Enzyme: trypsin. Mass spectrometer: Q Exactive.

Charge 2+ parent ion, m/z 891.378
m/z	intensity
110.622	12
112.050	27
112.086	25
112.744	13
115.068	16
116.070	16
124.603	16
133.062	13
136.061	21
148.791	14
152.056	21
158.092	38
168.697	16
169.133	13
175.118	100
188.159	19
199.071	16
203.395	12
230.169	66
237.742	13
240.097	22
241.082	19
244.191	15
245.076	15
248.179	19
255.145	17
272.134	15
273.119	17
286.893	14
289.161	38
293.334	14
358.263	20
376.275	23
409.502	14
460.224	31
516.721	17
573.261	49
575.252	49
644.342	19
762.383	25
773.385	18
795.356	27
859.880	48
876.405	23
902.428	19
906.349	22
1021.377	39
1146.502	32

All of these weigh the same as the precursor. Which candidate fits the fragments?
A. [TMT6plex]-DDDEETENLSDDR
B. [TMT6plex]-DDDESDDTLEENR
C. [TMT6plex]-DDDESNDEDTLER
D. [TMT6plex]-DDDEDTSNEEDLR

Pick B, [TMT6plex]-DDDESDDTLEENR. Matched b and y ion counts: 3 for A, 7 for B, 3 for C and 3 for D.

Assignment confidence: 0.99
Peak identities: 175.118 is y1, 230.169 is whole tag, 575.252 is b3, 1021.377 is b7, 158.092 is y1-NH3, 289.161 is y2, 460.224 is b2, 112.086 is imm. R-NH3, 876.405 is y7, 906.349 is b6, 272.134 is y2-NH3